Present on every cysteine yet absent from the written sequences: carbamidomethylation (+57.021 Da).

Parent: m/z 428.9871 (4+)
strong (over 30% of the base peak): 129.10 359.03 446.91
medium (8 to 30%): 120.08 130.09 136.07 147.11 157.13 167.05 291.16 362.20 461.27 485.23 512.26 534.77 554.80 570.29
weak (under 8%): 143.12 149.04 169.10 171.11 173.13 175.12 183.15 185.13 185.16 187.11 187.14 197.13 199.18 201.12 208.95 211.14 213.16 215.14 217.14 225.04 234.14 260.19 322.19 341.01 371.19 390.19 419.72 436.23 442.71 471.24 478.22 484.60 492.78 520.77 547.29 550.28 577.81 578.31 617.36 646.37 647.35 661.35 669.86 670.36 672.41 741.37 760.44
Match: ALHNPAHPMVAIVAGSK (high, 99%)
Mods: none | Molecular formula: C76H125N23O20S | Precursor mass error: +0.1 ppm | Observed mass: 1711.919 Da
Peak annotations: 129.10 y1-H2O, 130.09 y1-NH3, 147.11 y1, 157.13 a2, 185.13 b2, 234.14 y2, 291.16 y3, 322.19 b3, 362.20 y4, 371.19 b7^2, 419.72 b8^2, 436.23 b4, 461.27 y5, 485.23 b9^2, 534.77 b10^2, 570.29 b11^2, 741.37 b7

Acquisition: Digestion of the proteins employed trypsin. How were the spectra acquired? On Q Exactive Plus, using HCD.